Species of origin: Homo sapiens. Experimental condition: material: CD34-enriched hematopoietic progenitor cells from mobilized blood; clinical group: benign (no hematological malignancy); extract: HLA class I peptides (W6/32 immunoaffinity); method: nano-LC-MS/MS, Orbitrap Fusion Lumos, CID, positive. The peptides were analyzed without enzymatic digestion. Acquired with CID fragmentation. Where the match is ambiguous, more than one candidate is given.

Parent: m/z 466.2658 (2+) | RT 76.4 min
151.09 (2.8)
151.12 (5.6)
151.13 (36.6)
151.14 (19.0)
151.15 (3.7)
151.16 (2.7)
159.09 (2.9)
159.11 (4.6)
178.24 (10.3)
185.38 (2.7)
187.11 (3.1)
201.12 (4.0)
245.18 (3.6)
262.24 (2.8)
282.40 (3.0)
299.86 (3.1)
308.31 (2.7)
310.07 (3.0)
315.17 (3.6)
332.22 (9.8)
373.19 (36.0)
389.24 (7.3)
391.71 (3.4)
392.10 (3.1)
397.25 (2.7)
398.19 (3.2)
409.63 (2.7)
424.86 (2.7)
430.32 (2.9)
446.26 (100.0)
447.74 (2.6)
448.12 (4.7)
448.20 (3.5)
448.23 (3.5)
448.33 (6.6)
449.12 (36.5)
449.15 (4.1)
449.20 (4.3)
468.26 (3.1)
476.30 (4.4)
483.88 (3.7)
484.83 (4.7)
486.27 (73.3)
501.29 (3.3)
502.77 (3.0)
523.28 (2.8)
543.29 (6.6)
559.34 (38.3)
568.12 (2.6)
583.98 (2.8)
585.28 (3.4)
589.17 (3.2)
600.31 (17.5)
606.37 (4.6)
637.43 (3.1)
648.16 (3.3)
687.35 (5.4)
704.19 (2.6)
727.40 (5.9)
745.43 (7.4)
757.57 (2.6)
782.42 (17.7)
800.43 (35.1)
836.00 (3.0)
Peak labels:
- 245.18: y2 +IL
- 332.22: y3 +S
- 389.24: y4 +G
- 446.26: y5 +G
- 559.34: y6 +I
- 745.43: y7 +W
- 187.11: b2 +SV
- 373.19: b3 +W
- 486.27: b4 +I
- 543.29: b5 +G
- 600.31: b6 +G
- 687.35: b7 +S
- 800.43: b8 +I
- 468.26: b4-H2O
- 782.42: b8-H2O
- 159.11: a2
- 201.12: int(SI)
- 315.17: int(IGGS)
- 159.09: W immonium
First choice: SVWIGGSIL 0.99
Molecular formula: C44H70N10O12; Calculated monoisotopic mass: 930.5175 Da; Error: -0.5 ppm; Intensity explained: 61%; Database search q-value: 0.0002; Precursor neutral mass: 930.517 Da; Order not shown by the fragments: S1-V2